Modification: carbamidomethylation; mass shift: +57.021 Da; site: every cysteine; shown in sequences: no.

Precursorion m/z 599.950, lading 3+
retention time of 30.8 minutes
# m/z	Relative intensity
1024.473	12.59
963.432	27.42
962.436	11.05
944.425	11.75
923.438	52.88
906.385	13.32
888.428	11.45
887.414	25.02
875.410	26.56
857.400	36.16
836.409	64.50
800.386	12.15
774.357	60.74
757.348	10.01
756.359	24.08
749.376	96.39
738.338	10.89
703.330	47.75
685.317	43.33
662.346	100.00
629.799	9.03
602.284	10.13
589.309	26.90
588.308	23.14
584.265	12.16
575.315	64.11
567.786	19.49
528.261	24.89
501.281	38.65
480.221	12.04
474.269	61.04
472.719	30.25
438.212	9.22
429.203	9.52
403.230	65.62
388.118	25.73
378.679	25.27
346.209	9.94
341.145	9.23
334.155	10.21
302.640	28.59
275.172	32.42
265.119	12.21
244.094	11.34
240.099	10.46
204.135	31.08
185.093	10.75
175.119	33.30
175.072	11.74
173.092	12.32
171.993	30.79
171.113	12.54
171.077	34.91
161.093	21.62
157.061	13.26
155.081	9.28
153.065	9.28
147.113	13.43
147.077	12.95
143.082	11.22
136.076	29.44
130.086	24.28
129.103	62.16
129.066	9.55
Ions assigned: [(662.346, "y8+"), (749.376, "y9+"), (403.230, "y5+"), (836.409, "y10+"), (575.315, "y7+"), (129.103, "y1-H2O+"), (474.269, "y6+"), (774.357, "b8+"), (923.438, "y11+"), (703.330, "b7+"), (685.317, "b7-H2O+"), (857.400, "b9-H2O+"), (275.172, "y3+"), (204.135, "y2+"), (472.719, "b10-H2O++"), (875.410, "b9+"), (378.679, "b8-H2O++"), (130.086, "y1-NH3+"), (756.359, "b8-H2O+"), (147.113, "y1+"), (157.061, "internal SS-H2O"), (147.077, "internal SS-CO"), (1024.473, "y12+"), (171.113, "b1+"), (173.092, "internal TA"), (584.265, "b6-H2O+"), (944.425, "b10-H2O+"), (175.072, "internal SS"), (143.082, "internal AA"), (962.436, "b10+"), (602.284, "b6+"), (757.348, "b8-NH3+"), (346.209, "y4+"), (129.066, "internal AG"), (429.203, "b9-H2O++"), (155.081, "internal TA-H2O"), (438.212, "b9++")]
Top candidate: (+42.01)-KEGTGSTATSSSSTAGAAGK (99%)
PTMs: acetylation on the N-terminus
Share of listed intensity explained: 68%
Bond coverage: 15 of 19
Protein: Eukaryotic translation initiation factor 3 subunit H (EIF3H, O15372)
Protein's organism: Homo sapiens
Residues the ladder does not order: E2-S6

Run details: Organism(s): Homo sapiens. The sample: strain: OVISE; material: cultured cells; genotype: ARID1A mutant with tet-inducible wild-type ARID1A; treatment: vehicle (DMSO); time: 96 h; medium: RPMI 1640 with 10% fetal calf serum. Protease for the digest: trypsin. How were the ions fragmented? By HCD.